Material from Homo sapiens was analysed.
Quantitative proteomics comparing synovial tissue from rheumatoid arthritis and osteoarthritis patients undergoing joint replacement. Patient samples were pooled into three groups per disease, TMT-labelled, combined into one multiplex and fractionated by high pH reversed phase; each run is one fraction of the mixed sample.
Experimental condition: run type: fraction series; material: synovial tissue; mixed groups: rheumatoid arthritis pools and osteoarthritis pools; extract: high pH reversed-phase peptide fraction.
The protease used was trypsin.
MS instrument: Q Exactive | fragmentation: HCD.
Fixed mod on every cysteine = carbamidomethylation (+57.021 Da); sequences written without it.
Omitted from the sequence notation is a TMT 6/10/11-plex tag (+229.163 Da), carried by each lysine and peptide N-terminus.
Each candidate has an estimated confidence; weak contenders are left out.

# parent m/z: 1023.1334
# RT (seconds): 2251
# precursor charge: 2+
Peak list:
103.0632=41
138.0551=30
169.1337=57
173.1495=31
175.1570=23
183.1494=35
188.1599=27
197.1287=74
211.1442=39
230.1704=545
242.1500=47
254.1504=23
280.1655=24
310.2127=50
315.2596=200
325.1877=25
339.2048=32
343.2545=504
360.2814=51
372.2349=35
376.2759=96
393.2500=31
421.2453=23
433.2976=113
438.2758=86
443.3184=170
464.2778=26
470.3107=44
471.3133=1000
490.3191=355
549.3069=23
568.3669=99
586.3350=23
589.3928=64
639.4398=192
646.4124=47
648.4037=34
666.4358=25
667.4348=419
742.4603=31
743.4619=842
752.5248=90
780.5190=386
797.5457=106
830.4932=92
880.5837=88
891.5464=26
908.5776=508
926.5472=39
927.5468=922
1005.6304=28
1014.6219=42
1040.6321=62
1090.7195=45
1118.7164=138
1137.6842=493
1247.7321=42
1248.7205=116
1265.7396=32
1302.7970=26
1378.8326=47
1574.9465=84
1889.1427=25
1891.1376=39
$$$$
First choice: LQPVLQPLPSPGVGGK (high, 99%)
Modifications: only the fixed ones; Precursor error: +3.5 ppm; Bonds covered: 15 of 15; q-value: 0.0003; Species: Homo sapiens; Observed mass: 2044.252 Da
What each peak is: y1 376.2759, y2 433.2976, y3 490.3191, y4 589.3928, y5 646.4124, y6 743.4619, y7 830.4932, y8 927.5468, y8++ 464.2778, y9 1040.6321, y10 1137.6842, y11 1265.7396, y12 1378.8326, y14 1574.9465, b1 343.2545, b2 471.3133, b3 568.3669, b4 667.4348, b5 780.5190, b6 908.5776, b7 1005.6304, b8 1118.7164, b10 1302.7970, y11-H2O 1247.7321, y11-NH3 1248.7205, b6-NH3 891.5464, a1 315.2596, a2 443.3184, a4 639.4398, a5 752.5248, a6 880.5837, a8 1090.7195, precursor-NH3++ 1014.6219, int PV-CO 169.1337, int PL-CO 183.1494, int PV 197.1287, int PL 211.1442, int LQ 242.1500, int PGV 254.1504, int PVL 310.2127, int QPV 325.1877, int LQP 339.2048, int PLPSPG 549.3069, int PVLQPL 648.4037, tag ion 230.1704